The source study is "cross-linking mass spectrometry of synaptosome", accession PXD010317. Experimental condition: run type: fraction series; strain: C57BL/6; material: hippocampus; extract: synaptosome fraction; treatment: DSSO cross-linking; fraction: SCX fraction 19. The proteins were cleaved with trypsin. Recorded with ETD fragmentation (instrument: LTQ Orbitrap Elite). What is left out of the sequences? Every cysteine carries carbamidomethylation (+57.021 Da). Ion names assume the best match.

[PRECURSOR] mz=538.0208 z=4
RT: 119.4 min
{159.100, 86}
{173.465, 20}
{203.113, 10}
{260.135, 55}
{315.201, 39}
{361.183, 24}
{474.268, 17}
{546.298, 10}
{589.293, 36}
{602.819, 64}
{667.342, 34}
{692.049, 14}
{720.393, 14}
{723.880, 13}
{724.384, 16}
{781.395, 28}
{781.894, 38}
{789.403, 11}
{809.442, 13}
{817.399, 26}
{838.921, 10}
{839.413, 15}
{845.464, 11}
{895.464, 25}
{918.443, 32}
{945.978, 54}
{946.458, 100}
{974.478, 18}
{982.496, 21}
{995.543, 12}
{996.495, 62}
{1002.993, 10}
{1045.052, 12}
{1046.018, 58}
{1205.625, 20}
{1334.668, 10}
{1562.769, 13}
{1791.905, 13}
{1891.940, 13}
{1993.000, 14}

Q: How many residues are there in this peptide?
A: The peptide is 18 residues long.

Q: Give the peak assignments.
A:
159.10  z1 +R
315.20  z2 +R
720.39  z5 +ELY
602.82  z9^2
667.34  z10^2 +E
723.88  z11^2 +L
781.40  z12^2 +D
838.92  z13^2 +D
895.46  z14^2 +L
945.98  z15^2 +T
974.48  z16^2 +G
1002.99  z17^2 +G
203.11  c2 +QG
260.14  c3 +G
361.18  c4 +T
474.27  c5 +L
589.29  c6 +D
817.40  c8 +DL
946.46  c9 +E
918.44  c16^2
996.50  c17^2 +R
1891.94  z15+H
724.38  z11^2+i
781.89  z12^2+i

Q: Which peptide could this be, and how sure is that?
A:
- QGGTLDDLEEQARELYRR	almost certain, 99%

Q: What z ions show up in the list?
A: z1, z2, z5, z9, z10, z11, z12, z13, z14, z15, z16 and z17.